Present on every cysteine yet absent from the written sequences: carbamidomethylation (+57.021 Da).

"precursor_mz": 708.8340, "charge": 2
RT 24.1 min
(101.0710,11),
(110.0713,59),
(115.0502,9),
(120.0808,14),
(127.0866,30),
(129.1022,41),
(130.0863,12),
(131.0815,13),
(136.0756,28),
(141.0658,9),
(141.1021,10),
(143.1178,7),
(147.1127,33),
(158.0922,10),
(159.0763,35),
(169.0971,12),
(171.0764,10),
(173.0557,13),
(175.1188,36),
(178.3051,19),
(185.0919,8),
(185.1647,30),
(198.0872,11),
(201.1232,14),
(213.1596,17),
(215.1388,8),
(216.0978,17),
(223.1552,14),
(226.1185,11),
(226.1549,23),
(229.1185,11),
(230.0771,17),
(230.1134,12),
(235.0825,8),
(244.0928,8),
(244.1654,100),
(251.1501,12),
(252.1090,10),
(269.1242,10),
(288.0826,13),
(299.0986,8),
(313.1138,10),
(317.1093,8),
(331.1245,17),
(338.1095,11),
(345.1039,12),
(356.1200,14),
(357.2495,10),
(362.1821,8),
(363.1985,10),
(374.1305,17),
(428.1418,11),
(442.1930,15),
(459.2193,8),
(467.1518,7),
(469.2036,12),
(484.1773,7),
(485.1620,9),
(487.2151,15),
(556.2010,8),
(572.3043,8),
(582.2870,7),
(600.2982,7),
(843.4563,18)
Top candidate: TGGDDGAGGGSDLLPK - probable
Modifications: none
Formula: C57H93N17O25
Calculated mass: 1415.6529 Da
Precursor mass error: +0.4 ppm
Bond coverage: 7 of 15
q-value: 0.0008
Protein match: CLIP domain-containing serine protease (PPAF-1, A0A139ZSY5)
Residues: 90-105
Organism: Scylla paramamosain
Residues whose order the peaks leave open: T1-G2, D5-A7, G8-L13
Explained peaks: y1-H2O 129.1022, y1-NH3 130.0863, a2 131.0815, b2-H2O 141.0658, y1 147.1127, b2 159.0763, b3-H2O 198.0872, b3 216.0978, y2-H2O 226.1549, internal GGD 230.0771, internal DGA 244.0928, y2 244.1654, internal GDD 288.0826, b4-H2O 313.1138, internal GGSD 317.1093, b4 331.1245, internal GGDD 345.1039, y3 357.2495, b5-H2O 428.1418, b6-H2O 485.1620, b7-H2O 556.2010, y9 843.4563

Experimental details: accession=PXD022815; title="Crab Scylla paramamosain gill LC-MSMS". Material from Scylla paramamosain was analysed. Digested with trypsin. MS/MS on Orbitrap Fusion Lumos, fragmentation by HCD.